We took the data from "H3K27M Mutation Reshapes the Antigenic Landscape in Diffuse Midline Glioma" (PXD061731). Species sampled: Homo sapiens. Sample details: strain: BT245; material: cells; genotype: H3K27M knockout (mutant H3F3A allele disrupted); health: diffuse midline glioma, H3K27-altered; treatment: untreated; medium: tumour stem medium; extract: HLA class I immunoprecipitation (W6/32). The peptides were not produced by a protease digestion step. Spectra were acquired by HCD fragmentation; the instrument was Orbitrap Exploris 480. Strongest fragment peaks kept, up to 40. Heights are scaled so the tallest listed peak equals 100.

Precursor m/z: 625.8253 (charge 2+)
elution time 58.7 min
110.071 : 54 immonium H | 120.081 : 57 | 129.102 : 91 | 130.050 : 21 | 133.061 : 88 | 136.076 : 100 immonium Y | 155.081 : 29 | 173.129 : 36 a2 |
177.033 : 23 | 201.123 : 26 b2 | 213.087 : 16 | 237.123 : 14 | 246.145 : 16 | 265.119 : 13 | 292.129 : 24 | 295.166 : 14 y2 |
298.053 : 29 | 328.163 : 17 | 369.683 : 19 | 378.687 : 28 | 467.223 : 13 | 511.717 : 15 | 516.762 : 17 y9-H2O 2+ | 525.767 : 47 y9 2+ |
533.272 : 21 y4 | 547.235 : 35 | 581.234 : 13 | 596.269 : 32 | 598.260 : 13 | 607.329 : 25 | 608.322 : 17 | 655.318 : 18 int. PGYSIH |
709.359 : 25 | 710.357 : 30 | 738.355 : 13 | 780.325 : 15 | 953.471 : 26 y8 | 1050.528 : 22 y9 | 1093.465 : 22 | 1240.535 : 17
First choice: ISPGYSIHTYL
Match probability: 90%
Close rivals: none
Explained intensity: 33%; Species: Homo sapiens; Measured neutral mass: 1249.636 Da
Looks chimeric with: AQHDEAQQNAFYQVLN/3 at m/z 625.96, with y1 133.061, y2 246.145, b5 581.234, b7 780.325, b10 1093.465, b11 1240.535